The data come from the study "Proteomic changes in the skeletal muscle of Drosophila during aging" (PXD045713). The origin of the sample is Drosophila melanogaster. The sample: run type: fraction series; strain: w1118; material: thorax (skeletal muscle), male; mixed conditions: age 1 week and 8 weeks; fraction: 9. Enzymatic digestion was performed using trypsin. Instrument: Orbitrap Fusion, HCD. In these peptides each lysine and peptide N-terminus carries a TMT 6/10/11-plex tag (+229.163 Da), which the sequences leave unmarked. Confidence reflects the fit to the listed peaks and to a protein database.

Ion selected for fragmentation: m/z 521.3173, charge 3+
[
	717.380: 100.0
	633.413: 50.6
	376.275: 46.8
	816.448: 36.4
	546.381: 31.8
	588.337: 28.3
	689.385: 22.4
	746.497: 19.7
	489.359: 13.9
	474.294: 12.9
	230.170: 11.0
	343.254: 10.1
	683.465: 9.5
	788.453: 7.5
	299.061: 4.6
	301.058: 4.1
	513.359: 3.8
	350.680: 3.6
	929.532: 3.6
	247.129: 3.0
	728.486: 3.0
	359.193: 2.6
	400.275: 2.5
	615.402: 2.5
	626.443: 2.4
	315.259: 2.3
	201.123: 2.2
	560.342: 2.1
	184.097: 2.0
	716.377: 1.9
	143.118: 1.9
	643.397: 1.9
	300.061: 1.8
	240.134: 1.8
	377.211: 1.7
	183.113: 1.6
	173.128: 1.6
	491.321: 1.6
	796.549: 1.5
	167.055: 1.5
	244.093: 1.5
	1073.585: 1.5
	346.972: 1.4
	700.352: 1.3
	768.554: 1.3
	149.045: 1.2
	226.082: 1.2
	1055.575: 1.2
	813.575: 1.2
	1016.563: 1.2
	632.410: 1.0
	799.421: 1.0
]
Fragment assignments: {"y1 +K": 376.275, "y2 +I": 489.359, "y3 +G": 546.381, "y4 +S": 633.413, "y5 +L": 746.497, "b1 +L": 343.254, "b2 +M": 474.294, "b3 +N": 588.337, "b4 +E": 717.380, "b5 +V": 816.448, "b6 +L": 929.532, "b7 +S": 1016.563, "b8 +G": 1073.585, "y4-H2O": 615.402, "y5-H2O": 728.486, "b4-NH3": 700.352, "b5-NH3": 799.421, "b8-H2O": 1055.575, "a1": 315.259, "a3": 560.342, "a4": 689.385, "a5": 788.453, "internal-LS-CO": 173.128, "internal-LS-H2O": 183.113, "internal-LS": 201.123, "internal-NE-H2O": 226.082, "internal-NE": 244.093, "intact tag": 230.170}
Proposed peptides:
1. LMNEVLSGIK - confident, 99%
PTMs: only the fixed ones
Molecular formula: C64[13C]8H126N14[15N]2O19S
Theoretical neutral mass: 1560.9315 Da
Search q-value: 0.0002
Order not fixed by the main ion series: none